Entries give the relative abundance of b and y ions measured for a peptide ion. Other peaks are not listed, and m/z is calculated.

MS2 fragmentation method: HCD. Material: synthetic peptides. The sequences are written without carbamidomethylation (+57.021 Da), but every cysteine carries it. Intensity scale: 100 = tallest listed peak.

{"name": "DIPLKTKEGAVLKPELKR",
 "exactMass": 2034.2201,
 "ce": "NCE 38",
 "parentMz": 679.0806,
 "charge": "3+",
 "ions": {"175.119": [27, "y1"], "229.118": [7, "b2"], "303.214": [2, "y2"], "321.700": [10, "y5++"], "326.171": [5, "b3"], "385.748": [5, "y6++"], "416.298": [12, "y3"], "463.271": [2, "b8++"], "545.341": [5, "y4"], "555.853": [3, "y10++"], "620.375": [4, "y11++"], "642.393": [100, "y5"], "684.422": [7, "y12++"], "697.424": [3, "b13++"], "734.946": [13, "y13++"], "770.488": [21, "y6"], "798.993": [16, "y14++"], "855.535": [5, "y15++"], "883.572": [20, "y7"], "904.062": [7, "y16++"], "982.641": [7, "y8"], "1053.678": [3, "y9"], "1110.699": [14, "y10"], "1239.742": [8, "y11"], "1367.837": [2, "y12"], "1468.885": [1, "y13"]}}

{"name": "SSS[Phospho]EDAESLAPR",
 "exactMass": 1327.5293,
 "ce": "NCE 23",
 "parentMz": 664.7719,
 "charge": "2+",
 "ions": {"175.071": [13, "b2"], "175.119": [32, "y1"], "272.172": [96, "y2"], "342.070": [4, "b3"], "343.209": [100, "y3"], "456.293": [25, "y4"], "543.325": [85, "y5"], "586.139": [19, "b5"], "621.256": [5, "y11++"], "657.176": [7, "b6"], "672.367": [52, "y6"], "743.405": [49, "y7"], "786.219": [16, "b7"], "858.432": [44, "y8"], "873.251": [4, "b8"], "986.335": [11, "b9"], "987.474": [17, "y9"], "1057.372": [11, "b10"], "1154.473": [7, "y10"]}}

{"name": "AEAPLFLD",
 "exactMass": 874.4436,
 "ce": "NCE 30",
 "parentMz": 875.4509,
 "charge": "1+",
 "ions": {"201.087": [26, "b2"], "247.129": [8, "y2"], "272.124": [31, "b3"], "369.177": [27, "b4"], "394.197": [25, "y3"], "482.261": [30, "b5"], "507.281": [3, "y4"], "604.334": [100, "y5"], "629.329": [40, "b6"], "675.371": [20, "y6"], "742.413": [13, "b7"]}}

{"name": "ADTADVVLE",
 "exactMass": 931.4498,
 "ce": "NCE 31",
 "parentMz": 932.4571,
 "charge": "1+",
 "ions": {"261.145": [11, "y2"], "288.119": [55, "b3"], "359.156": [7, "b4"], "474.183": [56, "b5"], "573.251": [100, "b6"], "672.320": [33, "b7"]}}

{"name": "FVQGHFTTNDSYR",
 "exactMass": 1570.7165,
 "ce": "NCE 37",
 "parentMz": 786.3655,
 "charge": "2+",
 "ions": {"175.119": [39, "y1"], "247.144": [14, "b2"], "338.182": [10, "y2"], "375.203": [5, "b3"], "425.214": [92, "y3"], "540.241": [5, "y4"], "569.283": [9, "b5"], "570.757": [18, "y9++"], "599.268": [4, "y10++"], "654.284": [20, "y5"], "755.332": [24, "y6"], "856.380": [75, "y7"], "1003.448": [100, "y8"], "1140.507": [15, "y9"], "1197.528": [40, "y10"], "1325.587": [16, "y11"]}}

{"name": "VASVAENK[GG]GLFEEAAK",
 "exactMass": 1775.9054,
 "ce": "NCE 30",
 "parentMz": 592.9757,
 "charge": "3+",
 "ions": {"147.113": [22, "y1"], "171.113": [100, "b2"], "218.150": [22, "y2"], "258.145": [42, "b3"], "289.187": [25, "y3"], "347.674": [5, "y6++"], "404.216": [1, "y7++"], "418.230": [24, "y4"], "428.250": [2, "b5"], "547.272": [31, "y5"], "553.796": [15, "y9++"], "610.817": [27, "y10++"], "671.336": [4, "b7"], "675.338": [14, "y11++"], "680.349": [2, "b12++"], "694.341": [69, "y6"], "710.857": [69, "y12++"], "760.391": [16, "y13++"], "780.389": [1, "b14++"], "803.907": [50, "y14++"], "807.425": [20, "y7"], "839.426": [30, "y15++"], "864.446": [91, "y8"], "913.474": [3, "b8"], "970.495": [2, "b9"], "1106.584": [13, "y9"], "1220.627": [13, "y10"], "1349.670": [6, "y11"], "1420.707": [7, "y12"]}}

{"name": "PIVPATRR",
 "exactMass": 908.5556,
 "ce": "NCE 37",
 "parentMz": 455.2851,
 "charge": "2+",
 "ions": {"175.119": [45, "y1"], "211.144": [100, "b2"], "300.682": [37, "y5++"], "310.213": [7, "b3"], "331.220": [1, "y2"], "350.217": [18, "y6++"], "406.759": [3, "y7++"], "407.265": [2, "b4"], "432.268": [2, "y3"], "503.305": [4, "y4"], "600.358": [59, "y5"], "699.426": [13, "y6"], "735.451": [1, "b7"], "812.510": [5, "y7"]}}

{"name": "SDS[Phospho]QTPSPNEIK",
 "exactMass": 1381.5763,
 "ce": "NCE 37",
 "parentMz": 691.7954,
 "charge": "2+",
 "ions": {"147.113": [32, "y1"], "203.066": [3, "b2"], "260.197": [19, "y2"], "370.065": [4, "b3"], "389.239": [6, "y3"], "392.714": [3, "y7++"], "503.282": [4, "y4"], "600.335": [81, "y5"], "687.367": [23, "y6"], "784.420": [100, "y7"], "885.468": [32, "y8"], "1013.526": [3, "y9"]}}

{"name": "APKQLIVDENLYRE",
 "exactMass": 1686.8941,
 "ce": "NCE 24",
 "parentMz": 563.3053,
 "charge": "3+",
 "ions": {"148.060": [4, "y1"], "169.097": [5, "b2"], "269.671": [9, "b5++"], "290.658": [4, "y4++"], "297.192": [3, "b3"], "304.162": [20, "y2"], "326.213": [31, "b6++"], "347.680": [6, "y5++"], "375.747": [14, "b7++"], "412.201": [6, "y6++"], "425.251": [8, "b4"], "433.261": [34, "b8++"], "467.225": [100, "y3"], "469.714": [8, "y7++"], "497.782": [16, "b9++"], "519.249": [20, "y8++"], "538.335": [73, "b5"], "554.803": [29, "b10++"], "580.309": [45, "y4"], "611.346": [13, "b11++"], "651.419": [88, "b6"], "694.352": [62, "y5"], "696.362": [5, "y11++"], "750.487": [22, "b7"], "760.409": [9, "y12++"], "770.928": [10, "b13++"], "808.936": [5, "y13++"], "823.394": [35, "y6"], "865.514": [12, "b8"], "938.421": [84, "y7"], "994.557": [9, "b9"], "1037.490": [42, "y8"], "1108.600": [9, "b10"]}}

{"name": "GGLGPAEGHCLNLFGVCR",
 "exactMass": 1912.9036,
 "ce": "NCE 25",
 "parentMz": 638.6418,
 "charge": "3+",
 "ions": {"175.119": [3, "y1"], "228.134": [14, "b3"], "285.156": [20, "b4"], "319.658": [8, "y5++"], "335.150": [4, "y2"], "376.200": [2, "y6++"], "434.218": [4, "y3"], "453.246": [2, "b6"], "468.703": [5, "b10++"], "491.239": [44, "y4"], "525.245": [10, "b11++"], "582.267": [6, "b12++"], "638.308": [58, "y5"], "638.809": [12, "b13++"], "639.310": [31, "b8"], "666.819": [12, "y11++"], "712.343": [1, "b14++"], "731.340": [11, "y12++"], "751.392": [13, "y6"], "766.858": [12, "y13++"], "776.369": [2, "b9"], "815.385": [100, "y14++"], "843.896": [86, "y15++"], "865.435": [13, "y7"], "900.438": [2, "y16++"], "936.399": [4, "b10"], "978.519": [4, "y8"], "1049.483": [6, "b11"], "1138.550": [4, "y9"], "1163.526": [3, "b12"], "1276.610": [2, "b13"]}}

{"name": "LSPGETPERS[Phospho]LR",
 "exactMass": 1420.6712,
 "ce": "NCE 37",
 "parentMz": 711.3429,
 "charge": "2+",
 "ions": {"175.119": [100, "y1"], "201.123": [27, "b2"], "288.203": [64, "y2"], "611.285": [36, "y10++"], "837.398": [24, "y6"], "967.484": [20, "b9"]}}

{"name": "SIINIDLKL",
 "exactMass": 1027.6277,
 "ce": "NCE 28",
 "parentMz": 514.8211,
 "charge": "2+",
 "ions": {"132.102": [9, "y1"], "201.123": [49, "b2"], "260.197": [16, "y2"], "314.207": [6, "b3"], "358.221": [1, "y6++"], "373.281": [11, "y3"], "414.763": [13, "y7++"], "428.250": [4, "b4"], "471.305": [2, "y8++"], "488.308": [14, "y4"], "541.334": [5, "b5"], "601.392": [15, "y5"], "656.361": [3, "b6"], "715.435": [51, "y6"], "769.445": [2, "b7"], "828.519": [100, "y7"]}}

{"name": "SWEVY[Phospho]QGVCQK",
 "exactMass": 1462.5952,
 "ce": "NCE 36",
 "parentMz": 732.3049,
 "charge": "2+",
 "ions": {"147.113": [16, "y1"], "274.119": [100, "b2"], "275.171": [10, "y2"], "403.161": [31, "b3"], "435.202": [77, "y3"], "534.270": [14, "y4"], "591.292": [51, "y5"], "719.350": [14, "y6"], "962.380": [42, "y7"], "1061.449": [24, "y8"], "1190.491": [8, "y9"]}}

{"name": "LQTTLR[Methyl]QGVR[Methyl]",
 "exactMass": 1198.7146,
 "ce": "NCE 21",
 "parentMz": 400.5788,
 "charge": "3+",
 "ions": {"242.150": [10, "b2"], "378.746": [1, "y6++"], "429.269": [6, "y7++"], "479.793": [100, "y8++"], "543.823": [31, "y9++"]}}